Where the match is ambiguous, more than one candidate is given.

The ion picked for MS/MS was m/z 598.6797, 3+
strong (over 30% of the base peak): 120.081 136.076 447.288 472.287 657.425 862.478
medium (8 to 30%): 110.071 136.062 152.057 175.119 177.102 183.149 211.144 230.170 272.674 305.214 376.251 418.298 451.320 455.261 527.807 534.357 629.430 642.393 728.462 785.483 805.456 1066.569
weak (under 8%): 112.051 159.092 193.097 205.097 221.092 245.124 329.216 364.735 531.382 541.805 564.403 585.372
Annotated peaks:
  120.08 imm F
  447.29 b2
  136.08 imm Y
  472.29 y4
  862.48 y8
  657.43 b4
  785.48 b6
  642.39 y6
  376.25 b1
  175.12 y1
  305.21 cleaved tag
  183.15 internal-PL-CO
  805.46 y7
  455.26 y4-NH3
  177.10 internal-GF-CO
  1066.57 y10
  728.46 b5
  629.43 a4
  211.14 internal-PL
  585.37 y5
  193.10 internal-GY-CO
  205.10 internal-GF
  221.09 internal-GY
  245.12 y2-NH3
Candidate sequences:
* (+304.21)-AAPLAGFGYGLPISR (99%)
Mods: a TMTpro tag on the N-terminus
Matched intensity: 74%
Bonds covered: 11 of 14
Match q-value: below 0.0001
Protein's organism: Homo sapiens
Precursor neutral mass: 1793.017 Da
Stretches of unproven order: P3-L4, P12-S14

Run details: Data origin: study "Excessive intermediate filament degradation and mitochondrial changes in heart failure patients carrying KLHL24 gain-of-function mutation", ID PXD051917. The sample analysed here came from Homo sapiens. Peptides were generated by digestion with trypsin. Run on Orbitrap Exploris 480, fragmented with HCD.